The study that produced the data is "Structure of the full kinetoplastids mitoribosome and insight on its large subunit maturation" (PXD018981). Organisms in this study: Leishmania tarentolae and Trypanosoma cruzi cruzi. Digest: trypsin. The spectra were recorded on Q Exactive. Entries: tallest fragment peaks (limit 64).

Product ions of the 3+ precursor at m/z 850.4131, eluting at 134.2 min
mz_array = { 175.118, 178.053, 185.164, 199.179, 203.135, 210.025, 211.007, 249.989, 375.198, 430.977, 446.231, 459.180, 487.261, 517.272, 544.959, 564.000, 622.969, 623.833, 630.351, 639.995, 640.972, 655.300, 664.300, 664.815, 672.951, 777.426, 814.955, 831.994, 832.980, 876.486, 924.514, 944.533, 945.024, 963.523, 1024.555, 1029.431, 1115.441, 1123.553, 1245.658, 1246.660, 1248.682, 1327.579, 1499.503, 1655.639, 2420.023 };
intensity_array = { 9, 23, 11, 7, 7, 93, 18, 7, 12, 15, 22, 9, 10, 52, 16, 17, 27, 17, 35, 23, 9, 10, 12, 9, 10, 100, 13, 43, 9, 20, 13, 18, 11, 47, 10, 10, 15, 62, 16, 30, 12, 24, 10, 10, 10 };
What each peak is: y1+ +R at 175.118, y3+ +AE at 375.198, y4+ +A at 446.231, y5+ +A at 517.272, y6+ +L at 630.351, y7+ +F at 777.426, y8+ +V at 876.486, y9+ +S at 963.523, y10+ +C(cam) at 1123.553, b11+ at 1327.579, b11++ at 664.300, b11-H2O++ at 655.300, a2+ at 185.164
Peptide: LVKYTDFEDTDVC(cam)SVFLAAAER
Confidence: fairly confident
Calculated mass: 2548.2156 Da
Mass error: +0.8 ppm
Intensity explained: 43%
Cleavages seen: 10 of 21
Protein: Uncharacterized protein (C3747_146g35, A0A2V2W7M5)
Location: 270-291
Observed mass: 2548.217 Da
Stretches of unproven order: L1-D11, A20-E21